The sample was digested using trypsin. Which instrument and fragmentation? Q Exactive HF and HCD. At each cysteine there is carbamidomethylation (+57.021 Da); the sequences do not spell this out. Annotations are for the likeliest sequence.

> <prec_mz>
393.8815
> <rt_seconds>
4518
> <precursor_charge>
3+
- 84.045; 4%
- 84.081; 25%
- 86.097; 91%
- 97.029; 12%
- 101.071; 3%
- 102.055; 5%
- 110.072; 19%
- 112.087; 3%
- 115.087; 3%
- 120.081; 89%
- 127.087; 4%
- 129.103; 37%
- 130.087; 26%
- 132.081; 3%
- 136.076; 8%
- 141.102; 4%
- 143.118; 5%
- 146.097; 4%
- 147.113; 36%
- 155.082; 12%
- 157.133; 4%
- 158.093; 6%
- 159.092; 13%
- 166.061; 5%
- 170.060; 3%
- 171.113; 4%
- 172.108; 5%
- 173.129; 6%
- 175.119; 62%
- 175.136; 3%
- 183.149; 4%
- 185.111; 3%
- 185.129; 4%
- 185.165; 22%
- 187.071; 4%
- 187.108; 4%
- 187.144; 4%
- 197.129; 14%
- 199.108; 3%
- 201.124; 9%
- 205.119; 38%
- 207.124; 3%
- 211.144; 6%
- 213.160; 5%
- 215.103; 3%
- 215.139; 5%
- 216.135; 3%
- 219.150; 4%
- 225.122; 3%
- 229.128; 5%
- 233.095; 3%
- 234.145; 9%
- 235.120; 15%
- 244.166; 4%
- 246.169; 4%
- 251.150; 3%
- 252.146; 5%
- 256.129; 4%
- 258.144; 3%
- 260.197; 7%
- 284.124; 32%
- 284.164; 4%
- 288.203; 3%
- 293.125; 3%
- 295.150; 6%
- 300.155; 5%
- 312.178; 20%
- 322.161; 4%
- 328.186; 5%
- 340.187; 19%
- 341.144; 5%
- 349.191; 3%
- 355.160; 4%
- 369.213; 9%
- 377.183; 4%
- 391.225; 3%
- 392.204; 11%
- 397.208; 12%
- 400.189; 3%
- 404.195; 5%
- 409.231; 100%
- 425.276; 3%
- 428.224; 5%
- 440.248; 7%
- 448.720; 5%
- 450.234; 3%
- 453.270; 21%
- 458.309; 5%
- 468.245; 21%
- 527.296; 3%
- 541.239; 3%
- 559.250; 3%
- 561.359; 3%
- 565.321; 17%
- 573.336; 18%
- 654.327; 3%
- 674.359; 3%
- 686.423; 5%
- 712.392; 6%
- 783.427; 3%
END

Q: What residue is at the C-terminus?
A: The residue is arginine (R).

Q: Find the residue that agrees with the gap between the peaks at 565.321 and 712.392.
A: The gap equals 147.071 and corresponds to phenylalanine (F), which has a residue mass of 147.068.

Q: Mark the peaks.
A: 84.045 Imm-E-H2O, 86.097 Imm-L/I, 102.055 Imm-E, 110.072 Imm-H, 112.087 Imm-R-NH3, 120.081 Imm-F, 127.087 a2, 155.082 b2, 157.133 internal IA-CO, 158.093 y1-NH3, 175.119 y1, 185.129 internal IA, 187.071 internal GE, 197.129 internal VP, 205.119 y3^2, 207.124 internal PH-CO, 235.120 internal PH, 256.129 a3, 284.124 b3, 295.150 y2-NH3, 300.155 internal GEI, 312.178 y2, 369.213 a4, 392.204 y3-NH3, 397.208 b4, 409.231 y3, 440.248 y8-NH3^2, 450.234 b5-H2O, 468.245 b5, 565.321 y5, 654.327 b7-H2O, 712.392 y6, 783.427 y7

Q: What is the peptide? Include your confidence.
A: PGEIAFGVPHR [very high, 99%]

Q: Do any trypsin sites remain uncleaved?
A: Count: 0.